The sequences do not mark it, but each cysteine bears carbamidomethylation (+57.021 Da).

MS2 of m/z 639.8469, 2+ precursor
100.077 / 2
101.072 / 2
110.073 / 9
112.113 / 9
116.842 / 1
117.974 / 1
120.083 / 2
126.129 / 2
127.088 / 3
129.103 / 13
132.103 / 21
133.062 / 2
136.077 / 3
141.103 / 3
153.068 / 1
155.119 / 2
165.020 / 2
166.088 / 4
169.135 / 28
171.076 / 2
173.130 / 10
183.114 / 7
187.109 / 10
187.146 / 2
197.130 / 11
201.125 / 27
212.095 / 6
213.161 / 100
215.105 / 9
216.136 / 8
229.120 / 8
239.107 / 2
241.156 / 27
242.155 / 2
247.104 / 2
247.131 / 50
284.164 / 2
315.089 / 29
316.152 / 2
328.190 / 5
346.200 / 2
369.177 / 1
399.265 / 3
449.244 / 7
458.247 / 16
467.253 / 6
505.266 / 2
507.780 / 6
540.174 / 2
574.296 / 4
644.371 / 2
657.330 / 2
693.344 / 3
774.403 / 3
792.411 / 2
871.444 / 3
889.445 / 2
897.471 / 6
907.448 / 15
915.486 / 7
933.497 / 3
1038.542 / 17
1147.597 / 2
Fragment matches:
a1: 100.077
y1: 132.103
IS-CO internal: 173.130
IS-H2O internal: 183.114
VD-CO internal: 187.109
IS internal: 201.125
a2: 213.161
VD internal: 215.105
SK internal: 216.136
y2-H2O: 229.120
b2: 241.156
y2: 247.131
TVD internal: 316.152
b3: 328.190
y3: 346.200
b9-H2O²⁺: 458.247
b9²⁺: 467.253
b10-H2O²⁺: 507.780
b11²⁺: 574.296
b6: 644.371
b9-H2O: 915.486
b9: 933.497
y10: 1038.542
b11: 1147.597
Proposed sequence: [+26.0157]-TISKTSSTTVDL, probability 0.70
Measured neutral mass: 1277.679 Da

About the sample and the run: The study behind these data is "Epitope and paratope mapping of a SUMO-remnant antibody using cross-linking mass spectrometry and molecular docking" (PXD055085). Sample from Oryctolagus sp. 'Rabbit_OD'. Sample details: material: purified SUMO-remnant antibody; treatment: cross-linked with NQTGG peptide (DSS). Enzyme: chymotrypsin.